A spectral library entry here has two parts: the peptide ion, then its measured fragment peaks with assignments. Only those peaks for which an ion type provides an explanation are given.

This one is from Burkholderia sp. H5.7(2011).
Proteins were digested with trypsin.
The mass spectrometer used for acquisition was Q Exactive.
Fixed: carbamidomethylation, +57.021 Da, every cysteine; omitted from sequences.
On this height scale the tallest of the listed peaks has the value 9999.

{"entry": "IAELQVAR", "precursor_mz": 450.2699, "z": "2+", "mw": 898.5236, "masses": [72.0815,84.0449,86.0969,101.0712,102.0553,157.1335,173.0922,175.1189,185.1284,201.0861,242.1509,246.1555,314.1704,345.2239,586.3674,715.4113,786.4509], "heights": [366,241,9999,333,300,2846,227,1188,2712,406,241,456,671,633,922,1100,590], "ann": ["immonium V","immonium E-18","immonium L/I","immonium Q","immonium E","a2","AE-28 internal","y1","b2","AE internal","LQ internal","y2","b3","y3","y5","y6","y7"]}
Confidence: 99%

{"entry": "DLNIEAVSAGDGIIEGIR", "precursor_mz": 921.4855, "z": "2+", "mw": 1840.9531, "masses": [175.1187,200.1389,201.1228,228.1348,229.1185,343.1599,345.2239,456.2401,568.2595,585.2863,587.3477,639.2975,656.3307,738.3753,757.4601,872.4780,929.5021,1000.5367,1087.5750,1186.6324,1257.6710,1386.7207], "heights": [1102,1824,2049,1732,2038,5537,1876,1614,680,861,586,598,1390,662,7353,2127,7255,3806,9999,2925,3281,2597], "ann": ["y1","LN-28 internal","a2","LN internal","b2","b3","y3","b4","b5-17","b5","y5","b6-17","b6","b7-17","y7","y8","y9","y10","y11","y12","y13","y14"]}
Confidence: 99%